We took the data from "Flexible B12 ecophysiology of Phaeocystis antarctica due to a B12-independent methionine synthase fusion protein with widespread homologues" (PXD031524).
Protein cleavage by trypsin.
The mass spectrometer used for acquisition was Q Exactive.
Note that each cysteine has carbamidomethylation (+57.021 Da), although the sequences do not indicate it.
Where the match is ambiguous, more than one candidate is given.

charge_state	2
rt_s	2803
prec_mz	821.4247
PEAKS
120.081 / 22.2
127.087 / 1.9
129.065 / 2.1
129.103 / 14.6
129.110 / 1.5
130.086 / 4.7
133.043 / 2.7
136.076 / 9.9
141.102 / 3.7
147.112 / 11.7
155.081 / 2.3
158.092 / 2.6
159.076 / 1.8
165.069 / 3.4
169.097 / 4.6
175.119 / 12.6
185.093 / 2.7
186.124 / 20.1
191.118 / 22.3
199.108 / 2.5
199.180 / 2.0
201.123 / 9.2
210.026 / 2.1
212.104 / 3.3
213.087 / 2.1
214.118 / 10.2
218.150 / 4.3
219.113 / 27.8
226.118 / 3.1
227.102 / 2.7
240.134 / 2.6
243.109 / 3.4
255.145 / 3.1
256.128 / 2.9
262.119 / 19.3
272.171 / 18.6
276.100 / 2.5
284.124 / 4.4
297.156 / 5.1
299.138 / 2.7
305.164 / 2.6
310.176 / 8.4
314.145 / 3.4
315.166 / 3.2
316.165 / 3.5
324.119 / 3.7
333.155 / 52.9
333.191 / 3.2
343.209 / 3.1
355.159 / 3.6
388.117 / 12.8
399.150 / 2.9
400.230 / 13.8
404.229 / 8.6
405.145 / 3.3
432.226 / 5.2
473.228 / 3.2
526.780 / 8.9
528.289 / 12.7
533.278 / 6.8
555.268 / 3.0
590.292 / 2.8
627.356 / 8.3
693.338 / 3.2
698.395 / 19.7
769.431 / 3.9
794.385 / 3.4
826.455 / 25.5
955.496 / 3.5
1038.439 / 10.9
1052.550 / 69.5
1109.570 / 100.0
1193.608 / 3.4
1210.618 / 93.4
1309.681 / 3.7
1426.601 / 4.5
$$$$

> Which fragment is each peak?
120.081 [imm F], 127.087 [int. GP-28], 129.065 [int. GA], 141.102 [int. AP-28], 155.081 [int. GP], 158.092 [y1-17], 159.076 [int. TG], 169.097 [int. AP], 175.119 [y1], 186.124 [int. NV-28], 191.118 [a2], 199.108 [int. PE-28], 201.123 [int. VT], 214.118 [int. NV], 219.113 [b2], 226.118 [int. GAP], 227.102 [int. PE], 255.145 [y2-17], 256.128 [int. TGP], 262.119 [int. FN], 272.171 [y2], 284.124 [int. GPE], 297.156 [int. NVT-18], 305.164 [a3], 315.166 [int. NVT], 333.155 [b3], 343.209 [y3], 355.159 [int. PEGA], 400.230 [y4], 404.229 [a4], 432.226 [b4], 526.780 [y11^2], 528.289 [y5], 533.278 [b5], 590.292 [b6], 627.356 [y6], 698.395 [y7], 769.431 [y8], 826.455 [y9], 955.496 [y10], 1052.550 [y11], 1109.570 [y12], 1210.618 [y13], 1309.681 [y14]

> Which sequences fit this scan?
AFNVTGPEGAAVQGAPR
Match confidence: 99%

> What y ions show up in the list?
y1, y2, y3, y4, y5, y6, y7, y8, y9, y10, y11, y12, y13 and y14.